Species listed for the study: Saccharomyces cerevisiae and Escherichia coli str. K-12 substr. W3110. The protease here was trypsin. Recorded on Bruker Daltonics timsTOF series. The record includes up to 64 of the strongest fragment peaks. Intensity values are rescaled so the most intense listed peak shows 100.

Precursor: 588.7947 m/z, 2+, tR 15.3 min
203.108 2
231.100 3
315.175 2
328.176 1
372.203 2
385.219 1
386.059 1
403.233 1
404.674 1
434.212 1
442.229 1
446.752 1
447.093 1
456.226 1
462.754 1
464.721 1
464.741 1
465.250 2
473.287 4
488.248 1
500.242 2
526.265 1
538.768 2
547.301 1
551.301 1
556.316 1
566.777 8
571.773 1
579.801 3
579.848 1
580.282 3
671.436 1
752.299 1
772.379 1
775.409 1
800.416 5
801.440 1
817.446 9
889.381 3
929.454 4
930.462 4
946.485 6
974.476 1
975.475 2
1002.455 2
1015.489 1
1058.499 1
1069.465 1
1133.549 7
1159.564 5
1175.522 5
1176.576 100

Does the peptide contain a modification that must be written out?
No, none.

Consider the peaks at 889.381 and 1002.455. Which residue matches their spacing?
The step is 113.074; leucine or isoleucine (L/I) has residue mass 113.084 and matches it.

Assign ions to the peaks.
473.287 y4, 817.446 y7, 946.485 y8, 231.100 b2, 889.381 b8, 1002.455 b9, 385.219 y3-NH3, 372.203 y6-NH3^2, 800.416 y7-NH3, 929.454 y8-NH3, 464.741 y8-H2O^2, 1058.499 y9-NH3, 974.476 a9, 580.282 parent-NH3^2, 1176.576 parent, 930.462 y8-NH3 iso1

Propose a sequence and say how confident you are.
TEEGMRANIR - secure, 99%

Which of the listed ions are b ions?
b2, b8 and b9.

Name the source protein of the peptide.
Malate synthase A (aceB, P08997, Escherichia coli), residues 414 to 423.

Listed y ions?
y4, y7 and y8.

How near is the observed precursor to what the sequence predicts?
The calculated m/z comes out at 588.7931, for an error of +2.7 ppm.